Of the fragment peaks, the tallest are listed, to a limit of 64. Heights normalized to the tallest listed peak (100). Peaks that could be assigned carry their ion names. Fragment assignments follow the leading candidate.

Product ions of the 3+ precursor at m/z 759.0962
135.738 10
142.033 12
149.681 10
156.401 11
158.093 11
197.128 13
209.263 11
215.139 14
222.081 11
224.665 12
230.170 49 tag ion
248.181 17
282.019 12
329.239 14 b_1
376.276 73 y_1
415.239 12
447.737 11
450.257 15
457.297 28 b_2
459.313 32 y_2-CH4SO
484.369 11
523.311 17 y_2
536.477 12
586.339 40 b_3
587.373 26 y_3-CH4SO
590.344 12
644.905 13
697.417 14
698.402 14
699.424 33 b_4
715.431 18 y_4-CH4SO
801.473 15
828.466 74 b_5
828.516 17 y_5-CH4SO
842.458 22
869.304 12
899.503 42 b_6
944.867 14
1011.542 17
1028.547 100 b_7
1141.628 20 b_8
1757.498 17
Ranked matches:
1) (tmt)-VQELEAELLELQQM(ox)K(tmt): near certain
Modified residues: a TMT 6/10/11-plex tag on the N-terminus, oxidation on M14 and a TMT 6/10/11-plex tag on K15; Chemical formula: C94[13C]8H173N21[15N]2O32S; Precursor mass error: +5.3 ppm; Intensity explained: 62%; Precursor neutral mass: 2274.267 Da; Residues whose order the peaks leave open: L9-Q13

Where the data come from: The biological source of the sample is Mus musculus. Experimental condition: material: spinal cord, Triton X-100 insoluble fraction; extract: 0.5% Triton X-100 insoluble fraction. The proteins had been digested by trypsin. Which instrument? Orbitrap Fusion Lumos.